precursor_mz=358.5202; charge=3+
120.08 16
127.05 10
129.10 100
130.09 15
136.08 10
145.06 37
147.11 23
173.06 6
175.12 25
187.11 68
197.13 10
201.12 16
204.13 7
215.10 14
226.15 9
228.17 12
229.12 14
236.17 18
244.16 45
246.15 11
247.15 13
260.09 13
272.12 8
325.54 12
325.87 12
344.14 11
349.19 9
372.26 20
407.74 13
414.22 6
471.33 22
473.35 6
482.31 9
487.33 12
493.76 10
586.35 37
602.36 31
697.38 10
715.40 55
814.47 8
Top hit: SGDVEDVKPK, 99%
PTMs: none
Monoisotopic mass: 1072.5401 Da
Mass error: -1.2 ppm
Species: Caenorhabditis elegans
Fragment ions:
120.08 16 none
127.05 10 b2-H2O
129.10 100 y1-H2O
130.09 15 y1-NH3
136.08 10 none
145.06 37 b2
147.11 23 y1
173.06 6 int(GD)
175.12 25 none
187.11 68 int(DV-CO)
197.13 10 none
201.12 16 int(VE-CO)
204.13 7 none
215.10 14 int(DV)
226.15 9 y2-H2O
228.17 12 int(VK)
229.12 14 int(VE)
236.17 18 y4 2+
244.16 45 y2
246.15 11 none
247.15 13 none
260.09 13 b3
272.12 8 int(GDV)
325.54 12 none
325.87 12 none
344.14 11 int(DVE)
349.19 9 y6-H2O 2+
372.26 20 y3
407.74 13 y7 2+
414.22 6 none
471.33 22 y4
473.35 6 none
482.31 9 none
487.33 12 none
493.76 10 y9 2+
586.35 37 y5
602.36 31 none
697.38 10 y6-H2O
715.40 55 y6
814.47 8 y7

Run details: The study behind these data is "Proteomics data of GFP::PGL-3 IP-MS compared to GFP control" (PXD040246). This one is from Caenorhabditis elegans. Digestion was done with trypsin. Fragmentation: HCD; instrument: Orbitrap Exploris 480.